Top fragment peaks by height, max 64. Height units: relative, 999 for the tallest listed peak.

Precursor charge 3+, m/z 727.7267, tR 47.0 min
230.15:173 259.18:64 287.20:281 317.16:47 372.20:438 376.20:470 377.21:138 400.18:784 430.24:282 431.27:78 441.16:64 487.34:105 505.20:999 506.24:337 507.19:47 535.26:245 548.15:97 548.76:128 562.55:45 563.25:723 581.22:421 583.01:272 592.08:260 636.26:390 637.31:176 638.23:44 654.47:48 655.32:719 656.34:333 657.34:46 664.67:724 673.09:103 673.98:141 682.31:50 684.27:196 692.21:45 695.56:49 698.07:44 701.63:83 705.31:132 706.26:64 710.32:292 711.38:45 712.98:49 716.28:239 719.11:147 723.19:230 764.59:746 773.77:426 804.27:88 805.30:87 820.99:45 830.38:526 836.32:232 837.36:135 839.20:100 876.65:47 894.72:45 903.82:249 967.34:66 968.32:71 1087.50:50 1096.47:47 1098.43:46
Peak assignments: 376.20 [y1], 505.20 [y2], 636.26 [y3], 723.19 [y4], 836.32 [y5], 876.65 [y14^2], 317.16 [b1], 430.24 [b2], 655.32 [b5], 967.34 [b8], 548.76 [b9^2], 592.08 [b10^2], 673.09 [b11^2], 773.77 [b13^2], 903.82 [b15^2], 705.31 [y4-H2O], 583.01 [b10-H2O^2], 377.21 [y1 M+1], 431.27 [b2 M+1], 506.24 [y2 M+1], 656.34 [b5 M+1], 837.36 [y5 M+1]
What it could be:
#1 (tmt)-SIGPAPSQQSYLSMEK(tmt), firm
Error: +1.4 ppm
Bonds covered: 11 of 15
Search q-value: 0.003
Specificity: one end was not made by the enzyme
Stretches of unproven order: G3-A5, P6-Q8

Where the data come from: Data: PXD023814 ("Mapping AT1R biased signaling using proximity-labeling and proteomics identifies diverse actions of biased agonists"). Sample source (organism): Homo sapiens. Digestion: trypsin. Fragmentation was done with CID. Fragments were measured at unit resolution, so match them within 0.5 m/z.